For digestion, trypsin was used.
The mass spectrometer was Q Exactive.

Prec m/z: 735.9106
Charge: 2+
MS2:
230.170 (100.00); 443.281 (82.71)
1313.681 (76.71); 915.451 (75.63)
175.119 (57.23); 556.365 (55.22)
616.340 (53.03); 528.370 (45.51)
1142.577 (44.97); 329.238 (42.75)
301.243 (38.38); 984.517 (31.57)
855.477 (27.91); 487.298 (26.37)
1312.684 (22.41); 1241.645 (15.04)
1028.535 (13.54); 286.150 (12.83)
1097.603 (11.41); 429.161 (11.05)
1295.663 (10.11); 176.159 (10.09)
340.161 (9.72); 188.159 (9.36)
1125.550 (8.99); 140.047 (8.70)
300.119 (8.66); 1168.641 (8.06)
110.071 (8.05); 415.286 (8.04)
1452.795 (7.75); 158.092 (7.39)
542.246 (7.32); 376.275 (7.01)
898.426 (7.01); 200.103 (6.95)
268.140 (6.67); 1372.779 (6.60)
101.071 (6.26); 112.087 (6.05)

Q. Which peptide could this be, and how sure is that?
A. [+229.1629]-VNIPSDELAQR (0.99)

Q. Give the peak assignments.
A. 175.119 is y1, 487.298 is y4, 616.340 is y5, 915.451 is y8, 1028.535 is y9, 1142.577 is y10, 329.238 is b1, 443.281 is b2, 556.365 is b3, 855.477 is b6, 984.517 is b7, 1097.603 is b8, 1168.641 is b9, 158.092 is y1-NH3, 286.150 is y2-NH3, 898.426 is y8-NH3, 1125.550 is y10-NH3, 301.243 is a1, 415.286 is a2, 528.370 is a3, 200.103 is AQ internal, 300.119 is PSD internal, 429.161 is PSDE internal, 542.246 is PSDEL internal, 101.071 is Q immonium, 112.087 is R-NH3 immonium, 230.170 is intact tag

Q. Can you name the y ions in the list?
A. y1, y4, y5, y8, y9 and y10.